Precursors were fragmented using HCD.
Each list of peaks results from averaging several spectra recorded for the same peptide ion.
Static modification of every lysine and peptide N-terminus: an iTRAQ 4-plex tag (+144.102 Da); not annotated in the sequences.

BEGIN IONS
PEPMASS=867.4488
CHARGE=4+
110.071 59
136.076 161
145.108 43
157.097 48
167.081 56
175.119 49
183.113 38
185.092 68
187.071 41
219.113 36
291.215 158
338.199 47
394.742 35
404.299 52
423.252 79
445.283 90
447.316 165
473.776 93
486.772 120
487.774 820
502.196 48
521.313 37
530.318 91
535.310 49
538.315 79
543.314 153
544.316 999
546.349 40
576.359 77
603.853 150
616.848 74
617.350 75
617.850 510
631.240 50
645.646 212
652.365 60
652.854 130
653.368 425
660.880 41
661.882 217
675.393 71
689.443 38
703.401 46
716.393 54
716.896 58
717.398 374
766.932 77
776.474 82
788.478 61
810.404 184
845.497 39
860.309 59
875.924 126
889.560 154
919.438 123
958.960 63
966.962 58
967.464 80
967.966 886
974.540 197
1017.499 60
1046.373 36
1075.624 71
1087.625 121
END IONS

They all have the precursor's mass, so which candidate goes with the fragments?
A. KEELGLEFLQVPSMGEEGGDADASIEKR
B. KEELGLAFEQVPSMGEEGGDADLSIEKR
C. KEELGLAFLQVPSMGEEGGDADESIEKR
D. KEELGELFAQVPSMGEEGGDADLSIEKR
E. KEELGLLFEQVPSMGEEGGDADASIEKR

The peptide is KEELGELFAQVPSMGEEGGDADLSIEKR (D). Matched fragment ions of the b and y series: 16 for A, 26 for B, 13 for C, 30 for D and 13 for E.

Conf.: 0.99
Assigned peaks:
b(7)^2 544.316
y(17)^2 967.966
b(6)^2 487.774
b(8)^2 617.850
b(9)^2 653.368
b(10)^2 717.398
y(17)^3 645.646
b(6) 974.540
y(14)^2 810.404
y(2) 447.316
y(6) 889.560
y(11)^2 652.854
y(15)^2 875.924
y(16)^2 919.438
b(7) 1087.625
y(6)^2 445.283
y(5) 776.474
b(5)^2 423.252
y(8)^2 538.315
y(3) 576.359
b(11)^2 766.932
y(8) 1075.624
b(3) 675.393
internal-PS 185.092
y(17)-H2O^2 958.960
b(4) 788.478
internal-PS-H2O 167.081
internal-PSMGEE 631.240
y(1) 175.119
b(7)-H2O^2 535.310
internal-PS-CO 157.097
internal-PSMGE 502.196
b(3)^2 338.199
cleaved tag 145.108
internal-GE 187.071
b(2) 546.349
b(5) 845.497
y(4) 689.443
internal-FA 219.113
b(4)^2 394.742